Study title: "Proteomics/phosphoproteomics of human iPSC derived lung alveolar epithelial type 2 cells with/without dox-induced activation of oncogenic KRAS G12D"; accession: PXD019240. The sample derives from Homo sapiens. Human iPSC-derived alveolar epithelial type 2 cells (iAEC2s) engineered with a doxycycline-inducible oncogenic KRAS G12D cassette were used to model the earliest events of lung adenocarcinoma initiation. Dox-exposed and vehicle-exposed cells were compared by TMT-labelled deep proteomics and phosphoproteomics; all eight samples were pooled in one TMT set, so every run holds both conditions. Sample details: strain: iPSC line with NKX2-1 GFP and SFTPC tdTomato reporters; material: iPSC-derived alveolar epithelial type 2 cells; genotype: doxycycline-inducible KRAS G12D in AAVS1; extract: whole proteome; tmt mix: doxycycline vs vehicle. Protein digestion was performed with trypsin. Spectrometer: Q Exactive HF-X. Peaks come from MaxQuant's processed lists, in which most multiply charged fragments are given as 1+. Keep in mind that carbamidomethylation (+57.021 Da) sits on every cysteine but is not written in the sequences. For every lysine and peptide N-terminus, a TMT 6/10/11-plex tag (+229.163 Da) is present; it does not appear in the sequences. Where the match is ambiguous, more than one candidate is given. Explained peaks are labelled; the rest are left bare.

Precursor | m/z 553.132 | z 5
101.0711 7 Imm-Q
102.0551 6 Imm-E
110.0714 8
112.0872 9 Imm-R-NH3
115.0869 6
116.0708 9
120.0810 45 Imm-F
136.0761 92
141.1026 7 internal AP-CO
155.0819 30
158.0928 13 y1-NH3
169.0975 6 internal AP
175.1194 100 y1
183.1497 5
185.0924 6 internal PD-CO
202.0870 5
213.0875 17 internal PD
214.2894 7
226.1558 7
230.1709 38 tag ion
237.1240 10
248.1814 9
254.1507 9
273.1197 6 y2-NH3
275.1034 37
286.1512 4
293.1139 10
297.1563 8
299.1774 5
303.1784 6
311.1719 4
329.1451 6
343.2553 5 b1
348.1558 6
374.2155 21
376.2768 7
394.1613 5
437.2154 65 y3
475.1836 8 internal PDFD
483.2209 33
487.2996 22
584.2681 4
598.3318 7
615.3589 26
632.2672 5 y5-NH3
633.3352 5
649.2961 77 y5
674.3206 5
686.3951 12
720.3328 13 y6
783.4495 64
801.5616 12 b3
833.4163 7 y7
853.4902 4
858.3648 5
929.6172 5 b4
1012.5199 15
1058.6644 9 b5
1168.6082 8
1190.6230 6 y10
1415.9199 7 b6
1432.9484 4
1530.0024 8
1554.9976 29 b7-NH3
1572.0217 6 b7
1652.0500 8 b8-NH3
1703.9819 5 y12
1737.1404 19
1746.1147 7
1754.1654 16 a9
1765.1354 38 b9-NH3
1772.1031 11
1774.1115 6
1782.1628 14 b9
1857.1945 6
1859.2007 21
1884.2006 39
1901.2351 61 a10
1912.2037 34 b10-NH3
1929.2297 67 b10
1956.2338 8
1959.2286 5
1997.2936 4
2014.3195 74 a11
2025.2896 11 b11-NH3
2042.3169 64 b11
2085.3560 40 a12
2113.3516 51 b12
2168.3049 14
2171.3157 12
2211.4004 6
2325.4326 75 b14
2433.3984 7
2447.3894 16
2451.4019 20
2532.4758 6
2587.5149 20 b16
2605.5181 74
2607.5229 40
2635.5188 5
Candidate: LTKQEKRPLFLAPDFDR
How sure: near certain
Mods: only the fixed ones; Intensity explained: 56%; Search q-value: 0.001; Species: Homo sapiens; Neutral mass: 2760.624 Da; Stretches of unproven order: T2-K3, P8-L9, P13-D14, F15-D16